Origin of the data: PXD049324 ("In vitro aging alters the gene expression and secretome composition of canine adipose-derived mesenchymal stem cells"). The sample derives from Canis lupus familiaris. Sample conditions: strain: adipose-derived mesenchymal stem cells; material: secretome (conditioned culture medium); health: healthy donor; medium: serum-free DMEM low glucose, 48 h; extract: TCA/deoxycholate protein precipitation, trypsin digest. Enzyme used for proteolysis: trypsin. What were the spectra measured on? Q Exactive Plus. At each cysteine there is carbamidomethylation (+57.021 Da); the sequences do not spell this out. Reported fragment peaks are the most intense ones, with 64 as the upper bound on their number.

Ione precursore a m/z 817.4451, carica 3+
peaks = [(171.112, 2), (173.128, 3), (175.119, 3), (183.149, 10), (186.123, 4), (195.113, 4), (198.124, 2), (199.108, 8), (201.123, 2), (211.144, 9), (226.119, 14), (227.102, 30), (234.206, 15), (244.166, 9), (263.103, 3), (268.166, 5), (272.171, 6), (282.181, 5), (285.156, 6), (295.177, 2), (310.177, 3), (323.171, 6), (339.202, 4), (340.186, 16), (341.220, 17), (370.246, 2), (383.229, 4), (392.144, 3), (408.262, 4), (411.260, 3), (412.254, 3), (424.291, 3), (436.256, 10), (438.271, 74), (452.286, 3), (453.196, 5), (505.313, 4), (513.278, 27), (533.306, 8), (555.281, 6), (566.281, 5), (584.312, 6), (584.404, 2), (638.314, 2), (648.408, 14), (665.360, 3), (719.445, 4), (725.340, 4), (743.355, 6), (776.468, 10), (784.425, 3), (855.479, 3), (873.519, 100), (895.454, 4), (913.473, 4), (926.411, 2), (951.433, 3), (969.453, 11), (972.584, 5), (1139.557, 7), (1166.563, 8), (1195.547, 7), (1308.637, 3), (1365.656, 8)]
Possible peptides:
1. GIPLATGDTSPEPELVPGAPLPPPK: 0.99
Formula: C112H180N26O35
Calculated monoisotopic mass: 2449.3104 Da
Precursor error: +1.2 ppm
Cleavages seen: 14 of 24
Order not fixed by the main ion series: G1-I2, L4-A5, T6-S10, P11-E12, P13-E14, P20-L21, P24-K25
Marked peaks: 873.519 y9+; 438.271 y4+; 227.102 int PE; 341.220 y3+; 340.186 int PEL; 226.119 int PGA; 648.408 y6+; 776.468 y8+; 183.149 int IP-CO; 436.256 int PGAPL; 244.166 y2+; 211.144 int IP; 199.108 int PE-CO; 533.306 int PGAPLP; 1365.656 b14+; 1139.557 b12+; 555.281 int PLATGD; 323.171 int PGAP; 972.584 y10+; 282.181 int PLA; 453.196 int PEPE; 566.281 int PEPEL; 268.166 b3+; 913.473 b10+; 895.454 b10-H2O+; 339.202 int GAPL; 719.445 y7+; 195.113 int PP; 383.229 int PLAT; 424.291 a5+; 452.286 b5+; 171.112 b2+